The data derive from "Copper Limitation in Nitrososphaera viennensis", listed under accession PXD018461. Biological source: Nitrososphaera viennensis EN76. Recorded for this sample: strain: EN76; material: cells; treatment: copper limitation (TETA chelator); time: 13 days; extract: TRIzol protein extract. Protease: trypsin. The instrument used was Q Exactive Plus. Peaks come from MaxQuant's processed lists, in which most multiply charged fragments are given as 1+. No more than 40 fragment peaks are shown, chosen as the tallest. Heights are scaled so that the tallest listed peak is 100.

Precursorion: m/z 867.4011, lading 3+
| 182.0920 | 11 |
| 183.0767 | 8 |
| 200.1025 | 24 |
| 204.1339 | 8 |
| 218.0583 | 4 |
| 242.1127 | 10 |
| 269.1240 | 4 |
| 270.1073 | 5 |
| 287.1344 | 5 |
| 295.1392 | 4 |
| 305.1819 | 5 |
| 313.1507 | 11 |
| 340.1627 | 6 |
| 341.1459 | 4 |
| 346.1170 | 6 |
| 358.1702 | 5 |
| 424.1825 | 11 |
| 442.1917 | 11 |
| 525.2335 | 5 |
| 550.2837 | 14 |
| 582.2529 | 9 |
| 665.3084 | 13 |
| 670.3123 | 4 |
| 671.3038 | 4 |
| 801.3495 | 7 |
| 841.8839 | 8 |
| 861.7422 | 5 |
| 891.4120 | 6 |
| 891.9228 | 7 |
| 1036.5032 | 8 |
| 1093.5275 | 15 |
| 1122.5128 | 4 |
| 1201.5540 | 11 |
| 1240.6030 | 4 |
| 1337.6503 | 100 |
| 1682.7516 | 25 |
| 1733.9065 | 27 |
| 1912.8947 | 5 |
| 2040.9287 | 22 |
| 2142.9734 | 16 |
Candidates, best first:
1. QASATTGAMVGC(cam)QPFGGWKDSGTTGK (99%)
Mods: carbamidomethylation on C12; Calculated monoisotopic mass: 2599.1795 Da; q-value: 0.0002; From protein: L-glutamate gamma-semialdehyde dehydrogenase (rocA, A0A060HLX1); Protein positions: 476-501; Organism: Nitrososphaera viennensis; Precursor neutral mass: 2599.181 Da; Stretches of unproven order: Q1-A2, G7-M9, G11-Q13, G17-K19, S21-T23, G25-K26
Fragment assignments:
mz,ion
204.1339,y2
305.1819,y3
550.2837,y6
665.3084,y7
1036.5032,y10
1093.5275,y11
1240.6030,y12
1337.6503,y13
1682.7516,y16
841.8839,y16++
891.4120,y17++
2040.9287,y20
200.1025,b2
287.1344,b3
358.1702,b4
182.0920,b2-H2O
183.0767,b2-NH3
269.1240,b3-H2O
270.1073,b3-NH3
340.1627,b4-H2O
341.1459,b4-NH3
442.1917,b5-NH3
670.3123,b8-H2O
671.3038,b8-NH3
801.3495,b9-H2O
218.0583,internal-GC(cam)
346.1170,internal-GC(cam)Q